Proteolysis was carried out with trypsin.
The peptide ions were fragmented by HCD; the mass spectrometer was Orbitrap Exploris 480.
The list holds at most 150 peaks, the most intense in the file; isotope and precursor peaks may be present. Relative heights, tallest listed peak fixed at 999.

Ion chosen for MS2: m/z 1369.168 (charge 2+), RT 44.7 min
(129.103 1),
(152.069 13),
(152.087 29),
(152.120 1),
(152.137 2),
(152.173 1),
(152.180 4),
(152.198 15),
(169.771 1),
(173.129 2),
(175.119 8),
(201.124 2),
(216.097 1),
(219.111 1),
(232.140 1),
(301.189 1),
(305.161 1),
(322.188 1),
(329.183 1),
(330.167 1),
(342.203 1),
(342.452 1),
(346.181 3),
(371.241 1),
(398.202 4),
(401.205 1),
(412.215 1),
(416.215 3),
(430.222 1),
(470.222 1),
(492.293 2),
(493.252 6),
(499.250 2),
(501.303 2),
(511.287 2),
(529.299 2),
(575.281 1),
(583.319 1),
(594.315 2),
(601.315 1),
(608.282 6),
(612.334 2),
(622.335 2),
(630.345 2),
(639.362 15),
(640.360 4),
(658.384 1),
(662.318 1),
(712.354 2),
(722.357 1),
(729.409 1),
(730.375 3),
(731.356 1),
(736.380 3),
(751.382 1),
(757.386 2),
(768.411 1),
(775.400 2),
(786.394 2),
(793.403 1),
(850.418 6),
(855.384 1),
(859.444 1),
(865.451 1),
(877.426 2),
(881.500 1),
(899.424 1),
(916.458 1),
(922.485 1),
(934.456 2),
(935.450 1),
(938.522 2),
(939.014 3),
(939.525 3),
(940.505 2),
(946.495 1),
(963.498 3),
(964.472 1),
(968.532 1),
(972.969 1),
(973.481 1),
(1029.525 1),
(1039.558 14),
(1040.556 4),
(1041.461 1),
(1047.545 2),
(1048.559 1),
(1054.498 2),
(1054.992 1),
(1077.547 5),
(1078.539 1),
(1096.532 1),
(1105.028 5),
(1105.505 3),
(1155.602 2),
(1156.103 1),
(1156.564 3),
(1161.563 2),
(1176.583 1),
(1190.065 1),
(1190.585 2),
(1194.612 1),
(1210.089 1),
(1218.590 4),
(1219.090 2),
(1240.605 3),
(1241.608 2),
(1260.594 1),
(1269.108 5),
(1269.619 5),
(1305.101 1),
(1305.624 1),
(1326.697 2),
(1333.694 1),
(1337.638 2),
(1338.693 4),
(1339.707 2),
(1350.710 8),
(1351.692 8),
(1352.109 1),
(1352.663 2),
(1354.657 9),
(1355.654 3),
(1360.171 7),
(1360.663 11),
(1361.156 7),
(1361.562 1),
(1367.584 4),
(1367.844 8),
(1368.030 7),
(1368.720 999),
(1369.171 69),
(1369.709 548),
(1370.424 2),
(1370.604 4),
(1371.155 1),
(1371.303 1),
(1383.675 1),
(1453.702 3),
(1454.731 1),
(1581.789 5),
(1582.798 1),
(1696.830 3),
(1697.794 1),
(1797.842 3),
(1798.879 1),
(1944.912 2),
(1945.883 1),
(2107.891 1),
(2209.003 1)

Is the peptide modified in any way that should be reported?
No modification to report.

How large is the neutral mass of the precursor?
That works out to 2736.321 Da: (m/z − 1.00728) × 2.

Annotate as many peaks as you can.
ion	m/z
y1 +R	175.119
y2 +G	232.140
y3 +N	346.181
y4 +F	493.252
y5 +D	608.282
y6 +K	736.380
y7 +N	850.418
y8 +L	963.498
y9 +N	1077.547
y10 +Y	1240.605
y11 +N	1354.657
y12 +V	1453.702
y13 +Q	1581.789
y14 +D	1696.830
y15 +T	1797.842
y15++	899.424
y16 +F	1944.912
y16++	972.969
y17++ +Y	1054.498
y18 +T	2209.003
y18++	1105.028
y19++ +I	1161.563
y20++ +G	1190.065
y21++ +G	1218.590
y22++ +T	1269.108
b2 +SI	201.124
b5 +TGG	416.215
b6 +I	529.299
b7 +T	630.345
b8 +Y	793.403
b11 +FTD	1156.564
b13 +QV	1383.675
y11-NH3	1337.638
y21-NH3++	1210.089
y22-NH3++	1260.594
b5-H2O	398.202
b6-H2O	511.287
b7-H2O	612.334
b8-H2O	775.400
b9-H2O	922.485
a2	173.129
a6	501.303
prec-H2O++	1360.171
prec++	1369.171
internal TGG	216.097
internal ITGG	329.183
y17++ isotope	1054.992
y21++ isotope	1219.090
y10 isotope	1241.608
y22++ isotope	1269.619
y11 isotope	1355.654
prec-H2O++ isotope	1360.663
prec-H2O++ 2nd isotope	1361.156
y13 isotope	1582.798

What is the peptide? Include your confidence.
1. SITGGITYFTDQVNYNLNKDFNGR, 99%